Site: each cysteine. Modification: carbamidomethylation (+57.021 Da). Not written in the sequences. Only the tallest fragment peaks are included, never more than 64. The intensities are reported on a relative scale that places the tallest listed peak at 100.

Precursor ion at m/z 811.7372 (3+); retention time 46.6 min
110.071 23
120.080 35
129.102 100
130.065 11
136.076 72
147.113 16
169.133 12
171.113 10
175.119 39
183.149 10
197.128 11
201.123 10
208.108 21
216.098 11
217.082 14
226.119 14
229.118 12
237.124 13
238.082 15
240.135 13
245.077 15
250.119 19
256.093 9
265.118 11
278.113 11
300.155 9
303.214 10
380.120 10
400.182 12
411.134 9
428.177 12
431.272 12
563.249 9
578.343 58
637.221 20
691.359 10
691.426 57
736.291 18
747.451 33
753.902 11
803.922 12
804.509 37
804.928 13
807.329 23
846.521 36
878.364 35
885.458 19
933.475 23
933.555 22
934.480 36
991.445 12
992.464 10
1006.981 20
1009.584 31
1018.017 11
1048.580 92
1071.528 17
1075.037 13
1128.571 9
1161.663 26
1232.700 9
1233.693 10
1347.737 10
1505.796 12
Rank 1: [+42.0106]-DKNYTYTGTDAIDEIIFQKR
Confidence: likely
Also possible: DK[+42.0106]NYTYTGTDAIDEIIFQKR (unlikely)
The fragments leave the site open.
Ions assigned for the leading candidate: y1 175.119, y2 303.214, y3 431.272, y4 578.343, y5 691.426, y6 804.509, y7 933.555, y8 1048.580, y9 1161.663, y10 1232.700, y11 1347.737, y13 1505.796, y14^2 803.922, y15^2 885.458, b3 400.182, b4 563.249, int ID-28 201.123, int TD 217.082, int ID 229.118, int YT-28 237.124, int DE 245.077, int NY-28 250.119, int YT 265.118, int NY 278.113, int DAI 300.155, imm(F) 120.080, imm(Y) 136.076

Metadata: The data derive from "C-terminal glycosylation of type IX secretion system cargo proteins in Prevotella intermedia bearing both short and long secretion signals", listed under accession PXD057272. This one is from Prevotella intermedia ATCC 25611 = DSM 20706. Experimental condition: strain: ATCC 25611; medium: brain-heart infusion and tryptic soy broth with hemin, vitamin K and cysteine; time: 24 h growth. The proteins had been digested by trypsin. Instrument of acquisition: Orbitrap Fusion Lumos.